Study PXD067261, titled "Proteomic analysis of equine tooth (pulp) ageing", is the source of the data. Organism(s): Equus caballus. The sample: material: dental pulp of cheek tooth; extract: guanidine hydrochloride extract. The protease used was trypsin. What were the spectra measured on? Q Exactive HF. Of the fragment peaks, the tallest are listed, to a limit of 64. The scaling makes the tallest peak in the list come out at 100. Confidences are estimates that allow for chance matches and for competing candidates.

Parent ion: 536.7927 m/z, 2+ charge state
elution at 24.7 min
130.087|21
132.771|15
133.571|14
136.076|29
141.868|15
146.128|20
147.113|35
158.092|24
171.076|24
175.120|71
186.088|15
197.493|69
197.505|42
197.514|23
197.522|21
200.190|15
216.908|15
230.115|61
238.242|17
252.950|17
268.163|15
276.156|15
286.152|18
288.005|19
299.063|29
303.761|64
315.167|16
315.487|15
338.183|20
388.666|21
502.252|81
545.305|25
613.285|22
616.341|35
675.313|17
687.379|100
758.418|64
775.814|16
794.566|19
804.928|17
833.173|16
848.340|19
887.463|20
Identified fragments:
* 158.092 = y(1)-NH3
* 175.120 = y(1)
* 286.152 = y(2)-NH3
* 315.167 = b(3)
* 545.305 = y(4)
* 616.341 = y(5)
* 687.379 = y(6)
* 758.418 = y(7)
Call: VSQAAAELQR (very strong)
Mods: none
Elemental formula: C44H77N15O16
Calculated mass: 1071.5673 Da
Error: +3.3 ppm
Share of listed intensity explained: 28%
Cleavages seen: 5 of 9
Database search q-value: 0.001
Residues the ladder does not order: V1-Q3, E7-Q9